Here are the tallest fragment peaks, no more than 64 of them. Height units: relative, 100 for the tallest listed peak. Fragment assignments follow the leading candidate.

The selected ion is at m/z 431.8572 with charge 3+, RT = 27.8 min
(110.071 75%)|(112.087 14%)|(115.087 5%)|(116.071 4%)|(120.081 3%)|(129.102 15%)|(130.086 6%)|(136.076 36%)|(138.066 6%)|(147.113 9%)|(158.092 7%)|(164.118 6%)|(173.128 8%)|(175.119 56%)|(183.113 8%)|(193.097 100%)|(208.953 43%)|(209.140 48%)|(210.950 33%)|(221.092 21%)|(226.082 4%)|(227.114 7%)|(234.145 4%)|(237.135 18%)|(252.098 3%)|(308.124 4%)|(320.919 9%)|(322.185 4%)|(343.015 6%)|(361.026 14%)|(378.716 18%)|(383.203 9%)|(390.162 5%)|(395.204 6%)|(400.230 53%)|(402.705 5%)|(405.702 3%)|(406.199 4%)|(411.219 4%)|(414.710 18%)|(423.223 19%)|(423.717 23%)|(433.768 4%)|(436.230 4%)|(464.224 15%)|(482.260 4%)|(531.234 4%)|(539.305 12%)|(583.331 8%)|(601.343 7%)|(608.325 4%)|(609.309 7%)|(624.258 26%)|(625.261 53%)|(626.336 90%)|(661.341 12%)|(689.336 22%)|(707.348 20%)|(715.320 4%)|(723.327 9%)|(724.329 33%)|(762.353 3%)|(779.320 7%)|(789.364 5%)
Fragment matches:
ion	m/z
Imm-H	110.071
y1-18	129.102
y1	147.113
y6	779.320
y1-17	130.086
y6(2+)	390.162
b2-18	226.082
y2	234.145
y6-64	715.320
y4	531.234
Best match: ENATVTM[Oxidation]C[Carbamidomethyl]HSK (highly likely)
Formula: C50H84N16O20S2
Explained intensity: 12%
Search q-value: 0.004
From protein: Bifunctional protein FolD (folD, A0A857DF67)
Species: Dehalobacter restrictus
Residues whose order the peaks leave open: E1-V5, T6-M7, C8-H9

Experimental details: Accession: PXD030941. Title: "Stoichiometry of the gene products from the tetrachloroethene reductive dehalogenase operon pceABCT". Organism: Dehalobacter restrictus. The sample was digested using trypsin. Which instrument and fragmentation? Orbitrap Exploris 480 and HCD.